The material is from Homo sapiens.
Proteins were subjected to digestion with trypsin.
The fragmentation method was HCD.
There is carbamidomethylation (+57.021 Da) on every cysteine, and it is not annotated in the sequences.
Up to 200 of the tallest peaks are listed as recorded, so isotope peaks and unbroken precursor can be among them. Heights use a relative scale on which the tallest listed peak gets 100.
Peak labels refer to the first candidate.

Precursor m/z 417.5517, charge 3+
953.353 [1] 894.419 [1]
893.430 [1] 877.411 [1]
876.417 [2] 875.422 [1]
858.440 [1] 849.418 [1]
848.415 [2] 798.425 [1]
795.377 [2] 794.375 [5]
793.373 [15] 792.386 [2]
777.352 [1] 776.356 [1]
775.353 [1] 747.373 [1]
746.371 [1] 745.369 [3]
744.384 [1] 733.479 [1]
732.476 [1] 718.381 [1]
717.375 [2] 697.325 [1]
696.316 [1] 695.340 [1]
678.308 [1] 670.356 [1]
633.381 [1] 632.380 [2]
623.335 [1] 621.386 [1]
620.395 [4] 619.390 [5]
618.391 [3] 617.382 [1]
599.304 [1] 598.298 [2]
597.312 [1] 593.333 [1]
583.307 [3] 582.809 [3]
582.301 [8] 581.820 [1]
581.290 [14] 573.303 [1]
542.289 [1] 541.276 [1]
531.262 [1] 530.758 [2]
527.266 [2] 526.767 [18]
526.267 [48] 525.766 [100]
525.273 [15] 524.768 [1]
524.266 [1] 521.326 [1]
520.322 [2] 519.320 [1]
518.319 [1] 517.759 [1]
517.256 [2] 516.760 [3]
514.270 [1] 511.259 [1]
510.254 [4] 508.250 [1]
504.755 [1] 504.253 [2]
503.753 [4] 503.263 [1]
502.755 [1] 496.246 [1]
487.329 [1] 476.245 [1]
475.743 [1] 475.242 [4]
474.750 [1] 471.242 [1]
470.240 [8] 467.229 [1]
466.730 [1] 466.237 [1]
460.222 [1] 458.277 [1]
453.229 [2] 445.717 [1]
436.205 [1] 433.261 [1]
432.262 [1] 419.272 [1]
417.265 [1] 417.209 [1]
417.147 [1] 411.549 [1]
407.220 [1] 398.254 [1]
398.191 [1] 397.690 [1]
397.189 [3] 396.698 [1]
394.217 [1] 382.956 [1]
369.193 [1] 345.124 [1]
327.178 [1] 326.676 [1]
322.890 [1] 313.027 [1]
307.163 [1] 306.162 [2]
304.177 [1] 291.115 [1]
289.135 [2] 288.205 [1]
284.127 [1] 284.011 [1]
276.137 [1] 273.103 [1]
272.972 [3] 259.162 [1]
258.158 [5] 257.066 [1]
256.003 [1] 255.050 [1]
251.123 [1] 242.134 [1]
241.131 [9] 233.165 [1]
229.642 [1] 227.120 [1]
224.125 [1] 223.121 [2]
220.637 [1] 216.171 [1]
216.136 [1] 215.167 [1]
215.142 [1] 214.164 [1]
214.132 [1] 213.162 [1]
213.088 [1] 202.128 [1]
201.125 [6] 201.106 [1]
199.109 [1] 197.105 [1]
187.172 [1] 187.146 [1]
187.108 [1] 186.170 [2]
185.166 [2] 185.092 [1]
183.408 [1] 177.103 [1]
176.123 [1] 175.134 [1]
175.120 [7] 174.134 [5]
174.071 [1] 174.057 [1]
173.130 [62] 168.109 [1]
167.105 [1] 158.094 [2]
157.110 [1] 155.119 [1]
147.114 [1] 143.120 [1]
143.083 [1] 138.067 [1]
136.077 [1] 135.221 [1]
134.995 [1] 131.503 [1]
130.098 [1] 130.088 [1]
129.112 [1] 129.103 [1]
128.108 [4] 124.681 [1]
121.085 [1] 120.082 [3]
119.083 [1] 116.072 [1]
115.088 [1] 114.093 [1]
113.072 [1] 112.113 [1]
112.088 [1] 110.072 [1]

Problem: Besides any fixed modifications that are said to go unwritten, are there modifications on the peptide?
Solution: Yes. Present: deamidation on N6.

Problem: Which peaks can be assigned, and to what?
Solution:
175.120: y1 +R
306.162: y2 +M
453.229: y3 +F
227.120: y3++
510.254: y4 +G
581.290: y5 +A
696.316: y6 +N[+0.9840]
793.373: y7 +P
397.189: y7++
475.242: y8++ +R
525.766: y9++ +T
201.125: b2 +SI
458.277: b4 +TR
229.642: b4++
670.356: b6 +PN[+0.9840]
157.110: y1-H2O
158.094: y1-NH3
289.135: y2-NH3
436.205: y3-NH3
466.730: y8-NH3++
516.760: y9-H2O++
573.303: y10-H2O++
220.637: b4-H2O++
326.676: b6-H2O++
173.130: a2
411.549: p-H2O+++
185.092: int(PN[+0.9840]-CO)
187.146: int(IT-CO)
213.088: int(PN[+0.9840])
215.142: int(IT)
258.158: int(TR)
276.137: int(AGF)
284.127: int(PN[+0.9840]A)
369.193: int(RPN[+0.9840])
470.240: int(TRPN[+0.9840])
112.088: immonium R-NH3
120.082: immonium F
121.085: immonium F isotope
174.134: a2 isotope
176.123: y1 isotope
202.128: b2 isotope
259.162: int(TR) isotope
307.163: y2 isotope
327.178: b6-H2O++ isotope
397.690: y7++ isotope
398.191: y7++ 2nd isotope
467.229: y8-NH3++ isotope
471.242: int(TRPN[+0.9840]) isotope
475.743: y8++ isotope
476.245: y8++ 2nd isotope
511.259: y4 isotope
526.267: y9++ isotope
526.767: y9++ 2nd isotope
527.266: y9++ 3rd isotope
697.325: y6 isotope
794.375: y7 isotope
795.377: y7 2nd isotope

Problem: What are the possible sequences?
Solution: SITRPN[+0.9840]AGFMR
P(correct): 99%

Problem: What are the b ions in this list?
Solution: b2, b4 and b6.